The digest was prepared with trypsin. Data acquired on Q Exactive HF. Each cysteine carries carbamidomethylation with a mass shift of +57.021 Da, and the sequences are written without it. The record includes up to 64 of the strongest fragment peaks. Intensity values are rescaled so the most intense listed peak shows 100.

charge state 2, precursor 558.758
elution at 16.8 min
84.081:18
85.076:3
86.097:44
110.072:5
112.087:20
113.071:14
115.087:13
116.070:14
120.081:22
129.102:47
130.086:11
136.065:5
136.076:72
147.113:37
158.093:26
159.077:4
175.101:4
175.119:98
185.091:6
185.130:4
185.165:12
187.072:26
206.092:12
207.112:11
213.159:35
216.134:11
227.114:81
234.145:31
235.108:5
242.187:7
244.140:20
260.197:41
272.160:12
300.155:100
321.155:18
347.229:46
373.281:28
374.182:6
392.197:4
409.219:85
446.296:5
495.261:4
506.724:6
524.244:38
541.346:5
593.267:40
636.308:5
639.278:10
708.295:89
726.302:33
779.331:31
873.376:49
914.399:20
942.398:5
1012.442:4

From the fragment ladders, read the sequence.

Precursor neutral mass is 1115.501 Da (m/z 558.758, charge state 2+).

For the y series, read from the C-terminus and start from water plus a proton (19.018):
y1 175.119: +156.101 = R
y3 409.219: +234.100 = a gap that could be A + Y, or F + S, or H + P
y4 524.244: +115.025 = D
y5 639.278: +115.034 = D
y6 726.302: +87.024 = S
y7 873.376: +147.074 = F
Step from the last y ion to MH+: 243.13 = a gap that could be D + K, or R + S

b fragments, read from the N-terminus, starting with one proton (1.007):
b2 244.140: +243.133 = a gap that could be D + K, or R + S
b 593.267: +349.127 = a gap that could be W + Y
b 708.295: +115.028 = D
b 779.331: +71.036 = A
b 942.398: +163.067 = Y
Step from the final b ion to the whole peptide (MH+ - H2O): 156.10 = R

So far the sequence reads (243.133 Da)FSDDAYR, with masses in place of the unread parts.

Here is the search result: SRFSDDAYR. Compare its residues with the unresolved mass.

243.133: SR, 243.133 by calculation
Its calculated mass is 1115.500 Da, and the precursor gives 1115.501.

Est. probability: 0.99
Interpreted peaks: 175.119 = y1 | 409.219 = y3 | 524.244 = y4 | 639.278 = y5 | 726.302 = y6 | 873.376 = y7 | 244.140 = b2 | 593.267 = b5 | 708.295 = b6 | 779.331 = b7 | 942.398 = b8 | 158.093 = y1-NH3 | 321.155 = y2-NH3 | 392.197 = y3-NH3 | 1012.442 = y8-NH3 | 506.724 = y8-NH3²⁺ | 227.114 = b2-NH3 | 374.182 = b3-NH3 | 914.399 = a8 | 159.077 = internal DA-CO | 187.072 = internal DA | 207.112 = internal FS-CO | 235.108 = internal FS | 112.087 = immonium R-NH3 | 120.081 = immonium F | 136.076 = immonium Y